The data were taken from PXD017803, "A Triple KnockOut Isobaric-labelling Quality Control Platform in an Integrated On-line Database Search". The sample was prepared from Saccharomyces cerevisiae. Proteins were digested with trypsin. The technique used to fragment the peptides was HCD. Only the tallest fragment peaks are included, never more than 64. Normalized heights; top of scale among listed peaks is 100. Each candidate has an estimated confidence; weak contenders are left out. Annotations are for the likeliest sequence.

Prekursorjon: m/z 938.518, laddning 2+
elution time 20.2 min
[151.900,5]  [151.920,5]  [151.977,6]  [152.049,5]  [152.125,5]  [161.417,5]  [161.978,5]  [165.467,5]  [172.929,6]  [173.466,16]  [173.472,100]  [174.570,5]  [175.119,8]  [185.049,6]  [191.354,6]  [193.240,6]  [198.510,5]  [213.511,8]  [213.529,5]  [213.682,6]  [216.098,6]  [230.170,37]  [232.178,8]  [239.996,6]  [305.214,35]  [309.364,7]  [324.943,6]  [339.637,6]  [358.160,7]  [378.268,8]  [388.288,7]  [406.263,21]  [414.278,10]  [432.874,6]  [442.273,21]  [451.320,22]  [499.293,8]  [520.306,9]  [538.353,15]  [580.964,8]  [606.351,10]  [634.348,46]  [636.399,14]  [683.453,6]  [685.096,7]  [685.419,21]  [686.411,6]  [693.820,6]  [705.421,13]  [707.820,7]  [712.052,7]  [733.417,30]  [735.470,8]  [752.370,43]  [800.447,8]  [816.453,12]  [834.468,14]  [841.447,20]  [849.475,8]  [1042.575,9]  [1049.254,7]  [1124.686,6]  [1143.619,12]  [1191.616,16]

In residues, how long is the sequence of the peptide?
11 residues.

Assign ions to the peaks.
- y1 +K(itraq8), 451.32
- y2 +S, 538.35
- y3 +F, 685.42
- y4 +D, 800.45
- y6 +LE, 1042.58
- y7 +T, 1143.62
- b1 +(itraq8)-T, 406.26
- b2 +N, 520.31
- b3 +N, 634.35
- b4 +V, 733.42
- b5 +T, 834.47
- b8 +LED, 1191.62
- b5-H2O, 816.45
- a1, 378.27
- a3, 606.35
- a4, 705.42
- internal-LED, 358.16
- intact tag, 305.21
- y3 iso1, 686.41

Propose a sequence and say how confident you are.
(itraq8)-TNNVTLEDFSK(itraq8)
Confidence: 99%
Runners-up: -